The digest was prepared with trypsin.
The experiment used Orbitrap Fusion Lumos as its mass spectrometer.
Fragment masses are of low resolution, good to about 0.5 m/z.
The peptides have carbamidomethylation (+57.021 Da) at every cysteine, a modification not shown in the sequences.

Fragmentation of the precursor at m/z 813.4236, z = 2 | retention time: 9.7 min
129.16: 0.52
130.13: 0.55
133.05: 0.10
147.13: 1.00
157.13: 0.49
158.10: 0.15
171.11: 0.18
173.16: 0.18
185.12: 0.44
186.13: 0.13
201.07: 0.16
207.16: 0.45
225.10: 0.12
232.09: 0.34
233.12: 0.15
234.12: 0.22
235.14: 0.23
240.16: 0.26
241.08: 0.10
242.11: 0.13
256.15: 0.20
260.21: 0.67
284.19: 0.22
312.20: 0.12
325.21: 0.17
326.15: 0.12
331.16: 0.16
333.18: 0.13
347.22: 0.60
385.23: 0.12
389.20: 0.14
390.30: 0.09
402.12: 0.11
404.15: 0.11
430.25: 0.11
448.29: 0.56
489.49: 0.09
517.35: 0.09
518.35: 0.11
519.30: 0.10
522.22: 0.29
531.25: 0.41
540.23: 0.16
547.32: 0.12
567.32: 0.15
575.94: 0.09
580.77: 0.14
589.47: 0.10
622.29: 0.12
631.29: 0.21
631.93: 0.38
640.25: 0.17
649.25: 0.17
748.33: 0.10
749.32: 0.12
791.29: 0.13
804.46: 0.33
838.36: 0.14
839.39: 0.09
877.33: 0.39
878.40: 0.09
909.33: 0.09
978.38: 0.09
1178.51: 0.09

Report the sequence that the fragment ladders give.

Neutral mass 1624.833 Da (precursor m/z 813.4236, 2+).

y series, read from the C-terminus, starting from water plus a proton (19.018):
y1 147.13: +128.11 = K/Q
y2 260.21: +113.08 = L/I
y3 347.22: +87.01 = S
y4 448.29: +101.07 = T
y5 547.32: +99.03 = V
y7 749.32: +202.00 = a gap that fits A + M, or D + S, or T + T (order open)
Delta mass, final y ion to intact peptide (MH+): 876.52 = unidentified residues

b ions: N-terminus first, starting mass one proton (1.007):
b2 235.14: +234.13 = a gap that fits A + Y, or F + S, or H + P, or M(+15.99) + S (order open)
b? 649.25: +414.11 = unidentified residues
b? 748.33: +99.08 = V
b? 877.33: +129.00 = E
b? 978.38: +101.05 = T
b? 1178.51: +200.13 = a gap that fits A + E, or L/I + S, or T + V (order open)

b 978.38 plus y 547.32 differs from the neutral mass plus two protons by 101.15 = T

Reading, N- to C-terminus: (234.13 Da)(414.11 Da)VETTVTSL(K/Q) (unresolved stretches are given as masses). L stands for leucine or isoleucine, which have the same mass.

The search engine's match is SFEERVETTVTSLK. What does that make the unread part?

The gap of 234.13 is SF, calculated 234.100.
The gap of 414.11 is EER, calculated 414.186.
The whole peptide comes to 1624.831 Da, against 1624.833 measured.

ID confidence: 0.99
Ions assigned:
147.13  y(1)
260.21  y(2)
347.22  y(3)
448.29  y(4)
547.32  y(5)
749.32  y(7)
489.49  y(9)++
567.32  y(10)++
631.93  y(11)++
235.14  b(2)
649.25  b(5)
748.33  b(6)
877.33  b(7)
978.38  b(8)
1178.51  b(10)
129.16  y(1)-H2O
130.13  y(1)-NH3
242.11  y(2)-H2O
430.25  y(4)-H2O
631.29  b(5)-H2O
207.16  a(2)
804.46  parent-H2O++